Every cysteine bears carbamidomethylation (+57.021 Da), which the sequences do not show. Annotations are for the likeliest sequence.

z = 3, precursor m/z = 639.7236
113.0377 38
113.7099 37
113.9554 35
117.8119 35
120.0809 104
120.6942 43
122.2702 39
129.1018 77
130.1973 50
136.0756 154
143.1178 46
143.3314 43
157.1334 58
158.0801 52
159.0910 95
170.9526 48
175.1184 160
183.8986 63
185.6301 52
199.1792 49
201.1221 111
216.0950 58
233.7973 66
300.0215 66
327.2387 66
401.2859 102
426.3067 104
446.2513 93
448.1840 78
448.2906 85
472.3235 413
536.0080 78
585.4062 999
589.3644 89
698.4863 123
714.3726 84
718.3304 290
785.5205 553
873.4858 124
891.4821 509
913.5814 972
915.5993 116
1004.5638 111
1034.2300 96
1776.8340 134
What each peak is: 175.12: y1 +R, 401.29: y3 +II, 472.32: y4 +A, 585.41: y5 +I, 698.49: y6 +I, 785.52: y7 +S, 913.58: y8 +Q, 327.24: b3 +KVV, 426.31: b4 +V, 589.36: b5 +Y, 891.48: b8 +SNT, 446.25: b8^2+, 1004.56: b9 +I, 448.29: y8-H2O^2+, 873.49: b8-H2O, 201.12: SI internal, 216.10: NT internal, 136.08: imm. Y
Putative IDs:
- KVVVYSNTIQSIIAIIR	confident, 99%
Molecular formula: C88H153N23O24
Mass error: +1.6 ppm
Intensity explained: 71%
Protein's organism: Homo sapiens
Measured neutral mass: 1916.149 Da

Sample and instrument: Source organism: Homo sapiens. Fragmented by HCD.